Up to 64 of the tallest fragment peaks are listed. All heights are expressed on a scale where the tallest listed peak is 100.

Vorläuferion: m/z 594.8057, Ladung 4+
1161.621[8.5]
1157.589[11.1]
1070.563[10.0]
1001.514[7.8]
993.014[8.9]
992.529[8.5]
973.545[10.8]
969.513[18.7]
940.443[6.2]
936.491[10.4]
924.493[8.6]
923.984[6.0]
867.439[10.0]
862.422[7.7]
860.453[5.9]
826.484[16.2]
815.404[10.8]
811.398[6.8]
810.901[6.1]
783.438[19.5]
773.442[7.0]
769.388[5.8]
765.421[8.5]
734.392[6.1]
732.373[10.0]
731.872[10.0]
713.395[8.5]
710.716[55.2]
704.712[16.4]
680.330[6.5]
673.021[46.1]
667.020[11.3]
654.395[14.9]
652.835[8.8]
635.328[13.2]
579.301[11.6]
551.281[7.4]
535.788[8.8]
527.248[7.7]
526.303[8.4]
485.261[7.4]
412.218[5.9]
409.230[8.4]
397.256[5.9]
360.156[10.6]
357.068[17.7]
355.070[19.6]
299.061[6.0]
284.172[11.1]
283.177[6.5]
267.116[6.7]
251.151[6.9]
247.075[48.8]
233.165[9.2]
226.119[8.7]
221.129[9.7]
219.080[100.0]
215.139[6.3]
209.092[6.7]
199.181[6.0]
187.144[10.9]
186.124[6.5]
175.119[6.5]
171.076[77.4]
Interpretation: DMLLERGVSAFSTWEKELHK
Match confidence: 0.99
Competing matches: -
Explained intensity: 53%
Fragment ions: 219.080 [a_2+], 247.075 [b_2+], 251.151 [LH internal], 284.172 [y_2+], 360.156 [b_3+], 397.256 [y_3+], 485.261 [y_7++], 526.303 [y_4+], 535.788 [y_8++], 579.301 [y_9++], 635.328 [y_16+++], 652.835 [y_10++], 654.395 [y_5+], 673.021 [y_17+++], 710.716 [y_18+++], 731.872 [y_12++], 732.373 [y_12++ M+1], 765.421 [y_6-H2O+], 783.438 [y_6+], 815.404 [b_7+], 969.513 [y_7+], 1001.514 [b_9+], 1070.563 [y_8+], 1157.589 [y_9+]

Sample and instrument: The material is from Mus musculus. Conditions of this sample: strain: NRAS-mutated mouse melanoma cells; material: cultured melanoma cells; medium: HAM F-12 with 10% fetal bovine serum; extract: anti-ARAF immunoprecipitation, on-bead tryptic digest. The digesting enzyme was trypsin. Spectra were acquired by HCD fragmentation; the instrument was Q Exactive HF-X.